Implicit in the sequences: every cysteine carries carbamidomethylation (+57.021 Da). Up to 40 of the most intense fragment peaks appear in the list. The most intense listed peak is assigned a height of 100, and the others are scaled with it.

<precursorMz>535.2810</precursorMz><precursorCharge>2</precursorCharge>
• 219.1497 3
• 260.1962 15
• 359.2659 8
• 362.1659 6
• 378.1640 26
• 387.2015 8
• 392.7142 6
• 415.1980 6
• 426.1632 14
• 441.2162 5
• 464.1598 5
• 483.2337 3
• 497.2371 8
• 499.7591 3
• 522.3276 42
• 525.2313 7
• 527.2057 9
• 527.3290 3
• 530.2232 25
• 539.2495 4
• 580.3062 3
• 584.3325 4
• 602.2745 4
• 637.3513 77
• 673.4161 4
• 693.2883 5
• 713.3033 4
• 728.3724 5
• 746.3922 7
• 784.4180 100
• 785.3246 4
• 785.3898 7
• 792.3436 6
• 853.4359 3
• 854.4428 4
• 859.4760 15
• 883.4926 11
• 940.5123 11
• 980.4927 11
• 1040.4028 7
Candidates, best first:
#1 EGVFDYVIK, very strong, 99%
Precursor mass error: -1.6 ppm; Matched intensity: 71%; Protein's organism: Saccharomyces cerevisiae; Observed mass: 1068.547 Da; Stretches of unproven order: I8-K9
Identified fragments: 260.1962 = y2, 359.2659 = y3, 522.3276 = y4, 637.3513 = y5, 784.4180 = y6, 392.7142 = y6(2+), 883.4926 = y7, 940.5123 = y8, 415.1980 = b4-H2O, 530.2232 = b5-H2O, 693.2883 = b6-H2O, 378.1640 = int DYV, 426.1632 = int FDY, 525.2313 = int VFDY

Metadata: The sample derives from Saccharomyces cerevisiae. Sample details: strain: BY4741; material: isolated vacuoles; genotype: vps35 deletion; time: stationary phase. Digestion protease: trypsin. Data were collected on timsTOF Pro.